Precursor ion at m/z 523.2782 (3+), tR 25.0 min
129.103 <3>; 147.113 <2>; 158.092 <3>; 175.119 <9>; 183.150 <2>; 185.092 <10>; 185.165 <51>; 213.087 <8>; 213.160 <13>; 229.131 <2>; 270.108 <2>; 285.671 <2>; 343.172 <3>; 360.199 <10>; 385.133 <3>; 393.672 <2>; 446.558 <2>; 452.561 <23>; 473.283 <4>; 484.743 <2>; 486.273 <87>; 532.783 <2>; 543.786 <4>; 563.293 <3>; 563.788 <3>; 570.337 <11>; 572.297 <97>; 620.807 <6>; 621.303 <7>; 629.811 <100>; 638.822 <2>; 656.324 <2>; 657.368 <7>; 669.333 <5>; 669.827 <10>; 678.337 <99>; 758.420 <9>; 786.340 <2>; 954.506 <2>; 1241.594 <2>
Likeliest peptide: LVPDGDGRTSPLGGAR, high
Mods: none; Theoretical neutral mass: 1566.8114 Da; Error: +0.9 ppm; Matched intensity: 96%; Backbone bonds with an ion: 11 of 15; Precursor neutral mass: 1566.813 Da; Order taken from the database: L1-V2, G7-R8, G13-A15
Peaks accounted for:
- 629.811: y13(2+)
- 678.337: y14(2+)
- 572.297: y12(2+)
- 486.273: y10(2+)
- 185.165: a2
- 452.561: y14(3+)
- 213.160: b2
- 570.337: y6
- 669.827: y14-NH3(2+)
- 360.199: y4
- 185.092: SP internal
- 175.119: y1
- 758.420: y8
- 213.087: PD internal
- 621.303: y13-NH3(2+)
- 657.368: y7
- 620.807: y13-H2O(2+)
- 669.333: y14-H2O(2+)
- 543.786: y11(2+)
- 473.283: y5
- 385.133: PDGD internal
- 343.172: y4-NH3
- 158.092: y1-NH3
- 563.788: y12-NH3(2+)
- 563.293: y12-H2O(2+)
- 285.671: y6(2+)
- 229.131: y2-NH3
- 1241.594: y13-NH3
- 270.108: PDG internal
- 954.506: y10-NH3

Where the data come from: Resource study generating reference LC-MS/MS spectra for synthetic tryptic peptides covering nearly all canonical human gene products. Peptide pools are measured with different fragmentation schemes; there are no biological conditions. Recorded for this sample: run type: standard. The peptide ions were fragmented by HCD. Sample: chemically synthesised peptides.